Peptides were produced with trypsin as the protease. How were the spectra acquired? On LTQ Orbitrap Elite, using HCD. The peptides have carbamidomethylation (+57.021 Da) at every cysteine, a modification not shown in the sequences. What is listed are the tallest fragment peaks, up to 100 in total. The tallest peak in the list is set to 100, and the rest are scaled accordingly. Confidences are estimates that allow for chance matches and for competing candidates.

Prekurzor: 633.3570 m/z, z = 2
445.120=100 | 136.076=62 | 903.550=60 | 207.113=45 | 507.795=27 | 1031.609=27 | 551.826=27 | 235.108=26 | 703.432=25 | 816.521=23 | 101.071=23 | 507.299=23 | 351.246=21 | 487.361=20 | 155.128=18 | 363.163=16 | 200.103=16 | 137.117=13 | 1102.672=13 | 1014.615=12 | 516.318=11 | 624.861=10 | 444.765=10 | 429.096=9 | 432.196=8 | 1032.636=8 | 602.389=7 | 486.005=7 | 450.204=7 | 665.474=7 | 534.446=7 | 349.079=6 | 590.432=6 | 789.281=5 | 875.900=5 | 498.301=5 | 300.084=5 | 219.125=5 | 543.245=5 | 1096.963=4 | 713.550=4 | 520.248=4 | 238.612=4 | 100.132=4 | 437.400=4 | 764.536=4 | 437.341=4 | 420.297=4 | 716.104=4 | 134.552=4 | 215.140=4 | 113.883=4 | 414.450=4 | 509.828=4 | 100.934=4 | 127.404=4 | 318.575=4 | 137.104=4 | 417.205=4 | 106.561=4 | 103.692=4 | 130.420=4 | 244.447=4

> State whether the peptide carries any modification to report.
Yes; a heavy SILAC label on K8 and a heavy SILAC label on K11.

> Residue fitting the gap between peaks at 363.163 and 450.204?
They sit 87.041 apart, and that matches serine (S) (residue mass 87.032).

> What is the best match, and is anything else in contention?
YAQSLTDK(+8.01)PVK(+8.01), probability 0.99

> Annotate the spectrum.
101.071 is immonium Q | 136.076 is immonium Y | 137.117 is y1-H2O | 155.128 is y1 | 200.103 is int. AQ | 207.113 is a2 | 215.140 is int. LT | 235.108 is b2 | 351.246 is y3 | 363.163 is b3 | 432.196 is b4-H2O | 450.204 is b4 | 487.361 is y4 | 507.299 is y9-H2O++ | 507.795 is y9-NH3++ | 551.826 is y10++ | 602.389 is y5 | 703.432 is y6 | 816.521 is y7 | 903.550 is y8 | 1031.609 is y9